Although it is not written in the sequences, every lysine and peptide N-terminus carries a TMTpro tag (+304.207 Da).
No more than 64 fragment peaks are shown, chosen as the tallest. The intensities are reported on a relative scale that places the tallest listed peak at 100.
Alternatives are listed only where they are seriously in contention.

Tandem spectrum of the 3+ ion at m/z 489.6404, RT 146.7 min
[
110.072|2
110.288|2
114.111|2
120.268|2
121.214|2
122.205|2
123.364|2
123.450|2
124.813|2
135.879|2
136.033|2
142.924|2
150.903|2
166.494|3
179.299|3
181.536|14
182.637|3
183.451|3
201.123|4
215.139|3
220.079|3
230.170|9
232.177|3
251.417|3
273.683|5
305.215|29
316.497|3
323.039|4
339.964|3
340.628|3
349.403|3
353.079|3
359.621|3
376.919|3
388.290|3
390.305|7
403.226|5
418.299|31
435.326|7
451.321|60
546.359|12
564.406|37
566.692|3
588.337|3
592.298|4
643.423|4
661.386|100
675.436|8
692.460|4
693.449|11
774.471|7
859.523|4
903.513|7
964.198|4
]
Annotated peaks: 305.215 = cleaved tag | 390.305 = a1 | 418.299 = b1 | 451.321 = y1 | 546.359 = b2 | 564.406 = y2 | 661.386 = b3 | 675.436 = y3-H2O | 693.449 = y3 | 774.471 = b4 | 903.513 = b5
Possible peptides:
#1 LQDLELK (almost certain)
Modifications: only the fixed ones
Chemical formula: C54[13C]14H117N11[15N]4O19
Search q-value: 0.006
Precursor neutral mass: 1465.899 Da
Order not shown by the fragments: none

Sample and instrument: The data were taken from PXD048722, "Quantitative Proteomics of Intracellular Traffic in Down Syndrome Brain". Sampled organism(s): Mus musculus. Digestion: trypsin. The instrument used was Orbitrap Fusion.